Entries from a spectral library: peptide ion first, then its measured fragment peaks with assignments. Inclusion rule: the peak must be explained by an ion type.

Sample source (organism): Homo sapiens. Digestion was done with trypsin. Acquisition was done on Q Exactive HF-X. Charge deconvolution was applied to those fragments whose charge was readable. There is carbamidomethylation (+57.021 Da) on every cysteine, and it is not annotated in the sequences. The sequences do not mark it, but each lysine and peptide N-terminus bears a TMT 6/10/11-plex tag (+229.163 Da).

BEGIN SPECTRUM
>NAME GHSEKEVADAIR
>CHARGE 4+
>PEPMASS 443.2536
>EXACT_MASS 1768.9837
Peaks
230.170 <999> <intact tag>
110.071 <788> <imm H>
175.119 <456> <y1>
359.240 <273> <y3>
424.251 <212> <b2>
545.304 <189> <y5>
1126.625 <173> <b6>
212.629 <166> <b2++>
997.583 <158> <b5>
511.283 <123> <b3>
287.193 <117> <b1>
622.314 <110> <b4-H2O>
102.055 <100> <imm E>
640.325 <89> <b4>
474.267 <88> <y4>
396.255 <87> <a2>
158.092 <85> <y1-NH3>
247.140 <82> <b3-H2O++>
969.589 <67> <a5>
1108.615 <66> <b6-H2O>
END SPECTRUM
ID confidence: near certain, 99%

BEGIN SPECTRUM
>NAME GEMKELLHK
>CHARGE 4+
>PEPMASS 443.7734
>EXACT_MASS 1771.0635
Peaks
1033.576 <999> <b5>
513.335 <626> <y2>
1146.660 <484> <b6>
376.276 <394> <y1>
110.071 <341> <imm H>
1005.581 <314> <a5>
904.533 <305> <b4>
1118.665 <270> <a6>
230.170 <201> <intact tag>
1259.745 <175> <b7>
1772.069 <121> <precursor>
1231.750 <102> <a7>
416.234 <85> <b2>
876.537 <53> <a4>
102.055 <47> <imm E>
626.419 <47> <y3>
104.053 <36> <imm M>
313.714 <18> <y3++>
251.150 <17> <internal-LH>
547.276 <14> <b3>
487.309 <13> <internal-KE>
END SPECTRUM
ID confidence: near certain, 99%